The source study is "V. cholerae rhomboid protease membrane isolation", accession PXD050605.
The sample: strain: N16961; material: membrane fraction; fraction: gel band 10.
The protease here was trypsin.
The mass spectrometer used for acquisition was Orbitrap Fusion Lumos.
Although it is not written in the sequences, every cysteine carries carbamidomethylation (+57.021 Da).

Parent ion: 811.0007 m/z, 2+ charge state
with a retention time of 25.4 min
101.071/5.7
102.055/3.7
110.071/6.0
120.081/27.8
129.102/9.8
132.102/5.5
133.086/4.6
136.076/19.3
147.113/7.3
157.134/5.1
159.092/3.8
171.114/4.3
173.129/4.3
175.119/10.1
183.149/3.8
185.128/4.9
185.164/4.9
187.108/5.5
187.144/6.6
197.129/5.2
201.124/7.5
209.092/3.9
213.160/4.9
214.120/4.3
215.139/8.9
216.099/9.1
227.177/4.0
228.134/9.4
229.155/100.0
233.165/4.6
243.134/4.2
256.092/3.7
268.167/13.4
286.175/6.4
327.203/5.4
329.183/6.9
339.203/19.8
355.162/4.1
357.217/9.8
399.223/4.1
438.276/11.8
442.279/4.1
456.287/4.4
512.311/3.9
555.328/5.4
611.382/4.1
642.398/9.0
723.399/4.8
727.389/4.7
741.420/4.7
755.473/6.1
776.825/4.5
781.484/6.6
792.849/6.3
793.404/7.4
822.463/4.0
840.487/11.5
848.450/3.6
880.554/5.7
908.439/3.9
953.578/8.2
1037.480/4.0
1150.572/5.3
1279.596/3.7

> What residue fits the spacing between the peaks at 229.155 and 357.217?
Here the gap is 128.062, a match for glutamine (Q) with its residue mass of 128.059.

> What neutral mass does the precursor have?
1619.987 Da. Working: subtract the proton mass 1.00728 from the m/z, then multiply by 2.

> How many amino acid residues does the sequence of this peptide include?
16 residues long.

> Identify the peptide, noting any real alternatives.
VSVVAVDGIILVVQPI, 0.99

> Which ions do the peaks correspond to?
101.071 immonium Q
132.102 y1
187.108 b2
229.155 y2
268.167 b3-H2O
286.175 b3
327.203 int. VVQ
339.203 y3-H2O
357.217 y3
399.223 int. DGII
438.276 b5-H2O
456.287 b5
727.389 b8
822.463 b9-H2O
840.487 b9
953.578 b10

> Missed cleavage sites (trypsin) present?
No site was missed.